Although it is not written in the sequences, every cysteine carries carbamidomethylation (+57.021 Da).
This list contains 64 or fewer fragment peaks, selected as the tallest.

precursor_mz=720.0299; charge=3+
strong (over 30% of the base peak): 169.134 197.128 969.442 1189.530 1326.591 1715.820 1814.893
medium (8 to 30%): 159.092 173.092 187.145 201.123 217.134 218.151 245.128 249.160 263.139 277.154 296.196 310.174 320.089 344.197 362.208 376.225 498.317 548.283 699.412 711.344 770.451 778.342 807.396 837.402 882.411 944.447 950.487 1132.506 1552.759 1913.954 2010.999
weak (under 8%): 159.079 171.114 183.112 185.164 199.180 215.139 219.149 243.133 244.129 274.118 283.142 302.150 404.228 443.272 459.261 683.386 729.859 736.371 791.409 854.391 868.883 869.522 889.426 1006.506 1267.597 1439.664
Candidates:
#1 FPVVYLLHGYSGNYGSWAK	99%
Monoisotopic mass: 2157.0684 Da | Mass error: -0.2 ppm | Share of listed intensity explained: 74% | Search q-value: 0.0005 | Protein: S-formylglutathione hydrolase FrmB (SAMN05444388_102370, A0A1M5J3D3) | Protein positions: 53-71 | Residues the ladder does not order: G12-N13, G15-S16, A18-K19
Assignments: 159.092 = immonium W | 169.134 = internal PV-CO | 197.128 = internal PV | 201.123 = y2-NH3 | 217.134 = a2 | 218.151 = y2 | 245.128 = b2 | 249.160 = internal YL-CO | 263.139 = internal VY | 274.118 = internal SW | 277.154 = internal YL | 296.196 = internal PVV | 344.197 = b3 | 362.208 = internal VVY | 376.225 = internal VYL | 404.228 = y3 | 443.272 = b4 | 459.261 = internal PVVY | 548.283 = y5 | 711.344 = y6 | 882.411 = y8 | 969.442 = y9 | 1132.506 = y10 | 1189.530 = y11 | 1326.591 = y12 | 1439.664 = y13 | 1552.759 = y14 | 1715.820 = y15 | 1814.893 = y16 | 1913.954 = y17 | 2010.999 = y18

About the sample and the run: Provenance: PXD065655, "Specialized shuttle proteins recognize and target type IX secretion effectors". Taxonomy: Flavobacterium johnsoniae. Sample details: strain: CJ1827 (streptomycin-resistant derivative of ATCC 17061); material: cell lysate; medium: Casitone Yeast Extract (CYE); extract: anti-GFP co-immunoprecipitation after DSSO cross-linking. Enzyme: trypsin. The peptides were measured on Q Exactive Plus. Multiply charged fragments may be listed at their singly charged m/z, since the data were charge-deconvoluted.